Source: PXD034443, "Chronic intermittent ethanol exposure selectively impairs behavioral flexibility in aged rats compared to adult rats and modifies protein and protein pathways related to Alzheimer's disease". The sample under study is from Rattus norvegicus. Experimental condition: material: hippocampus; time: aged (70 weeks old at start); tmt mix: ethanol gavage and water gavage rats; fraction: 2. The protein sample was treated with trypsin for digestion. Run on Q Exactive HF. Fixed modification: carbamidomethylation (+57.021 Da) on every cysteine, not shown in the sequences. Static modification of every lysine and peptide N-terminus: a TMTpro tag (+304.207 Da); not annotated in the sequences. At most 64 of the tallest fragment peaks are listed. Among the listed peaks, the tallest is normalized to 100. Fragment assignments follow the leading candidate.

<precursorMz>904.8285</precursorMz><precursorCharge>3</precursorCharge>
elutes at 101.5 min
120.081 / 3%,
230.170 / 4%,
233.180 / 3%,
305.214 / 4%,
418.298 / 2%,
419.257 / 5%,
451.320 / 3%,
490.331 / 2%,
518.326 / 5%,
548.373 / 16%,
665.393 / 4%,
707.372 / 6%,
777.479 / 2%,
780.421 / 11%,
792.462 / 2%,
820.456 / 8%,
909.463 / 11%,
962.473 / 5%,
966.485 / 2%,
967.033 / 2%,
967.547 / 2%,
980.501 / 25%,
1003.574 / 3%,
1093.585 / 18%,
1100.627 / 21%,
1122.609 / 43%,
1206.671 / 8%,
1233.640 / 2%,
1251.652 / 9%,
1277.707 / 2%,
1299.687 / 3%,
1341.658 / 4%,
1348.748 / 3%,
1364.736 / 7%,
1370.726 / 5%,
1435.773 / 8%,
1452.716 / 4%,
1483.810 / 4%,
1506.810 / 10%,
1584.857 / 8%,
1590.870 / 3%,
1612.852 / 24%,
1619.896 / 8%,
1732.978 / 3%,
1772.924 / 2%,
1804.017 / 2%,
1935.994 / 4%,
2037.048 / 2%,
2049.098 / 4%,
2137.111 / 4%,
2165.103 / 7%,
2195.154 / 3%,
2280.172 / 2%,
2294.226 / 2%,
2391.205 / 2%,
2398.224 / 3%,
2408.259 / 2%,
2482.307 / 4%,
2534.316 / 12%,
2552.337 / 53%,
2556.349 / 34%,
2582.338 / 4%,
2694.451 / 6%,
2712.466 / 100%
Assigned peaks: 451.32: y1, 548.37: y2, 777.48: y4, 1003.57: y6, 1100.63: y7, 1251.65: y8, 1364.74: y9, 1435.77: y10, 1506.81: y11, 1619.90: y12, 1732.98: y13, 1804.02: y14, 967.03: y15++, 2195.15: y17, 2294.23: y18, 419.26: b1, 518.33: b2, 665.39: b3, 780.42: b4, 909.46: b5, 980.50: b6, 1093.59: b7, 1206.67: b8, 1277.71: b9, 1348.75: b10, 1612.85: b12, 1935.99: b15, 2037.05: b16, 2165.10: b17, 1233.64: y8-H2O, 490.33: a2, 1584.86: a12, 2137.11: a17, 2712.47: precursor, 120.08: immonium F, 305.21: cleaved tag
Best match: NVFDEAILAALEPPETQPK and a sodium ion in place of a proton (+21.982 Da), position not fixed by the fragments
How sure: 90%
Measured neutral mass: 2711.464 Da